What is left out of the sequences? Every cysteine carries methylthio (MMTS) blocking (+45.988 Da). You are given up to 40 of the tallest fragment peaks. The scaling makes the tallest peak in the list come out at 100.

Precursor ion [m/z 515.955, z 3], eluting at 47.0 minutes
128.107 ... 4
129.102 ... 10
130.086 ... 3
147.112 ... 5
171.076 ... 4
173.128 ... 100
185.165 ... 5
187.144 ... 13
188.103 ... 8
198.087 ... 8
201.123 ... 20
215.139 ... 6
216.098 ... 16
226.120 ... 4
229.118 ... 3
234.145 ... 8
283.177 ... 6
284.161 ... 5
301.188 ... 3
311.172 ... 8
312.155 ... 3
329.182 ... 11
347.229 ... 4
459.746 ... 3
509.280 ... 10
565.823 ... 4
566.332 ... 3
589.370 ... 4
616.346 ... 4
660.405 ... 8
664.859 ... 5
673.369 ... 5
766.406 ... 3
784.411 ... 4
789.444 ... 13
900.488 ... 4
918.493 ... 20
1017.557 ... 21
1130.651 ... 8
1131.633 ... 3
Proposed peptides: {"SLNTIVEEANKLSK": "almost certain"}
Modifications: none
Bond coverage: 11 of 13
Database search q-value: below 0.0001
Measured neutral mass: 1544.843 Da
Residues whose order the peaks leave open: S1-L2, N10-K11
Peak assignments: 173.128 [a2] | 1017.557 [y9] | 918.493 [y8] | 201.123 [b2] | 216.098 [NT internal] | 187.144 [TI-CO internal] | 789.444 [y7] | 329.182 [LNT internal] | 129.102 [y1-H2O] | 509.280 [y9++] | 234.145 [y2] | 311.172 [LNT-H2O internal] | 1130.651 [y10] | 198.087 [NT-H2O internal] | 660.405 [y6] | 188.103 [NT-CO internal] | 215.139 [TI internal] | 664.859 [y12-NH3++] | 673.369 [y12++] | 147.112 [y1] | 347.229 [y3] | 565.823 [y10++] | 900.488 [y8-H2O] | 589.370 [y5] | 616.346 [y11++] | 229.118 [VE internal] | 130.086 [y1-NH3] | 459.746 [y8++]

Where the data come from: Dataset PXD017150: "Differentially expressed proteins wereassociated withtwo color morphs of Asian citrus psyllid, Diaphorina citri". Source organism: Diaphorina citri. The digesting enzyme was trypsin. Acquired on Q Exactive.